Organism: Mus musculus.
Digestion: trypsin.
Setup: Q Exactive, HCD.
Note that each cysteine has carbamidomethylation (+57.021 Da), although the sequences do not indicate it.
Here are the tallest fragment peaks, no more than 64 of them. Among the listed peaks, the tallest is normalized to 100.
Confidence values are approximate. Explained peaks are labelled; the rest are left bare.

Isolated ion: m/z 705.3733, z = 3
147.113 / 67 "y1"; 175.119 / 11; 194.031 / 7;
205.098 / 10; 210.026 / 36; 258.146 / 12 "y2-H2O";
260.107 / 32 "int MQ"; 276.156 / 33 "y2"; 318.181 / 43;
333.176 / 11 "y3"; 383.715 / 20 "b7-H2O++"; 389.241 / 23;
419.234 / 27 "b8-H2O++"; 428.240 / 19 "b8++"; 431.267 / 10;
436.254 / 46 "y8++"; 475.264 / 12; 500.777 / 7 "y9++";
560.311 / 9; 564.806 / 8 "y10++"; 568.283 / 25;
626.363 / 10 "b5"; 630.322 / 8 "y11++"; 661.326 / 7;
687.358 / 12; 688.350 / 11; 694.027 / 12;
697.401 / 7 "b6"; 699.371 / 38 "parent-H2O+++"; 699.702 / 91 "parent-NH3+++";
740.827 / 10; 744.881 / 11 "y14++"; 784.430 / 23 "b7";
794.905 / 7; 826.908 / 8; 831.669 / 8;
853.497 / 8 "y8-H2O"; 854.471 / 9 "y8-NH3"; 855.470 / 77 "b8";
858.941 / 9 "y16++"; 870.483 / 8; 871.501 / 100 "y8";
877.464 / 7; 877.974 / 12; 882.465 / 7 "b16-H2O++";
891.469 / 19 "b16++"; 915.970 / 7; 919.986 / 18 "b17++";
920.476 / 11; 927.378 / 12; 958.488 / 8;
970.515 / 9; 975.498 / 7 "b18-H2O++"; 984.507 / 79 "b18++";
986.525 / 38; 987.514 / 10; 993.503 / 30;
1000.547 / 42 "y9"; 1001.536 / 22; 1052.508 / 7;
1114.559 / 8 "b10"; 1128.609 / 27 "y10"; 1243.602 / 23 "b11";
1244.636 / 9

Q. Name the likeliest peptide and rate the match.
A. QRLVEASAMQEPVRSVGEK
ID confidence: 99%

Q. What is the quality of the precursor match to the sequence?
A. From the calculated m/z, 705.3723, an error of +1.5 ppm follows.

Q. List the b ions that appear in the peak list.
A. b5, b6, b7, b8, b10, b11, b16, b17 and b18.

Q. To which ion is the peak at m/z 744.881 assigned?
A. m/z 744.881 is assigned as y14++, that is, the last 14 residues (ASAMQEPVRSVGEK), charge 2+.